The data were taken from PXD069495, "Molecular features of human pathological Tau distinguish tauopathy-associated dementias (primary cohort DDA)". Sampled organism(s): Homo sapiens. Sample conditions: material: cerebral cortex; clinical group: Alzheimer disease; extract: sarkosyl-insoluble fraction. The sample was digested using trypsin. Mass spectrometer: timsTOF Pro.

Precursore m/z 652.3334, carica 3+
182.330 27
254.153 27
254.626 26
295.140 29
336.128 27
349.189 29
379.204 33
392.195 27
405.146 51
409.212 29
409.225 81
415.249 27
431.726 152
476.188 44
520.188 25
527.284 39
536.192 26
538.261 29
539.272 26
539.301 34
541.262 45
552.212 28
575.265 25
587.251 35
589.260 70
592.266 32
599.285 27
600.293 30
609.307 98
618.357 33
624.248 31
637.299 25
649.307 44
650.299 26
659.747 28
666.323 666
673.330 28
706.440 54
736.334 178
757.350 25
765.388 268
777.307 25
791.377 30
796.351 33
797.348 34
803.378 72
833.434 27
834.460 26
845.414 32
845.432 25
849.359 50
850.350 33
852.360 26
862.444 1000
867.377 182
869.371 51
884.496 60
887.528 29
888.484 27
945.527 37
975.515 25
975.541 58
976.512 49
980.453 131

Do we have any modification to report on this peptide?
Yes, it is modified: oxidation on M3.

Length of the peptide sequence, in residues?
Its length is 17 residues.

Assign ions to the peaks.
y3+ (409.23); y4+ (538.26); y5+ (609.31); y6+ (666.32); y7+ (765.39); y8+ (862.44); y8++ (431.73); y9+ (975.52); b5+ (589.26); b6+ (736.33); b7+ (867.38); b8+ (980.45); y3-NH3+ (392.20); y5-NH3+ (592.27); y8-NH3+ (845.41); b7-CH4SO+ (803.38); b7-H2O+ (849.36); b7-NH3+ (850.35); internal PVG (254.15); internal M[+15.9949]QE (405.15); internal PVGAES (541.26); internal M[+15.9949]QEF (552.21)

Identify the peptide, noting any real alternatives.
LAM[+15.9949]QEFMILPVGAESFR
Confidence: confident, 99%
Not ruled out: none

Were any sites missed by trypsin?
No missed sites.